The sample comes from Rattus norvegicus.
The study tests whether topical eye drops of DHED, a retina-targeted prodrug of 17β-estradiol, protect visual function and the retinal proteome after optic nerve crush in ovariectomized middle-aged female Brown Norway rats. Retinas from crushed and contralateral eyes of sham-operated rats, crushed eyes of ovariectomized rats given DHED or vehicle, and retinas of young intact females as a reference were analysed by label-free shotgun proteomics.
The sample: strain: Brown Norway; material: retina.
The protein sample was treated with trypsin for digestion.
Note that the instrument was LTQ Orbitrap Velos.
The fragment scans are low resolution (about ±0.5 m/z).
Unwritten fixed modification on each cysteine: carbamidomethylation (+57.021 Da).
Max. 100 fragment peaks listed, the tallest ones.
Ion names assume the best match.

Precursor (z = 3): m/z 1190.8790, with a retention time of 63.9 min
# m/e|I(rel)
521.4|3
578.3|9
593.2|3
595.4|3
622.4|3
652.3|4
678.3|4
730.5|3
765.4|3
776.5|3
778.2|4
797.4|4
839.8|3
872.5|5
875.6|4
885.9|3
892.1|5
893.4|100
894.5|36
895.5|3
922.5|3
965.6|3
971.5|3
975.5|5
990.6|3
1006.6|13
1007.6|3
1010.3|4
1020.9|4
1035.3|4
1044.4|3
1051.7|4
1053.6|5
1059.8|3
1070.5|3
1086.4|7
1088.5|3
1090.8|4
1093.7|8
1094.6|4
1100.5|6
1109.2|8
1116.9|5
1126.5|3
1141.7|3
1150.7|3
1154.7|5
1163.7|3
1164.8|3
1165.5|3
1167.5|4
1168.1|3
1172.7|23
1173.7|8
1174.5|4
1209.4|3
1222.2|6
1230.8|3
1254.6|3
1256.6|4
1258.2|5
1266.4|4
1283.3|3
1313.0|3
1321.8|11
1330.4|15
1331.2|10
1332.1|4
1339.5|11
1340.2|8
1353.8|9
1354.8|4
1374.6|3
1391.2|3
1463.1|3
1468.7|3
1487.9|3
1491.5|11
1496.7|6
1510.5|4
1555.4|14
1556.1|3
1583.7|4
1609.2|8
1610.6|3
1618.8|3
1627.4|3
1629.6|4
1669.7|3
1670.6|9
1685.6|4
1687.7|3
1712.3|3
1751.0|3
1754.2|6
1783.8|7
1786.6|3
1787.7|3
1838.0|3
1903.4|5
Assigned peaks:
893.4 y8
894.5 y8 isotope
1172.7 y11-H2O
1330.4 b23-H2O++
1555.4 y27++
1006.6 y9
1339.5 b23++
1353.8 y12
578.3 y5
1670.6 y15
1093.7 y10
1173.7 y11-H2O isotope
1783.8 y16
1496.7 b26++
872.5 b8-H2O
1583.7 y14
1354.8 y12 isotope
1051.7 b18++
1712.3 b30++
1007.6 y9 isotope
521.4 y4
1468.7 y13
776.5 b7
Putative peptide: VTLFEGENFQGCKFELSDDYPSLPSMGWTSK as its M+1 isotope
Confidence: 55%
Other candidates: VTLFEGEN[+0.9840]FQGCKFELSDDYPSLPSMGWTSK, probability 25%; VTLFEGENFQ[+0.9840]GCKFELSDDYPSLPSMGWTSK, probability 10%
Organism: Rattus norvegicus